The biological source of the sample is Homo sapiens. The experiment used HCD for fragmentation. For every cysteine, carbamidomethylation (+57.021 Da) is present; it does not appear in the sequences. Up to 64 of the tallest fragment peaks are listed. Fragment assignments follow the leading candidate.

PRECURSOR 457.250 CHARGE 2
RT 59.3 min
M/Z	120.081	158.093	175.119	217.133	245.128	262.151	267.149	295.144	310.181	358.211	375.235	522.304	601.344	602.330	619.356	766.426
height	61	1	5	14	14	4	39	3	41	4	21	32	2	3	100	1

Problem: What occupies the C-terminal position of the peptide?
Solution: Arginine [R].

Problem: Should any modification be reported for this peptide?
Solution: No.

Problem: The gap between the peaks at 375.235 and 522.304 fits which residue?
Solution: That is a gap of 147.069, so it matches phenylalanine (F) (residue mass 147.068).

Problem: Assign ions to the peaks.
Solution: {"y5": 619.36, "imm(F)": 120.08, "y5++": 310.18, "a2": 267.15, "y4": 522.30, "y3": 375.24, "internal-FP-CO": 217.13, "internal-FP": 245.13, "y1": 175.12, "y3-NH3": 358.21, "y2": 262.15, "y5-NH3": 602.33, "b2": 295.14, "y5-H2O": 601.34, "y1-NH3": 158.09, "y6": 766.43}

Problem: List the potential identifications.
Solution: FFPFISR (0.99)

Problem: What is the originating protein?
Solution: Thyroid peroxidase (TPO, P07202), residues 19 to 25.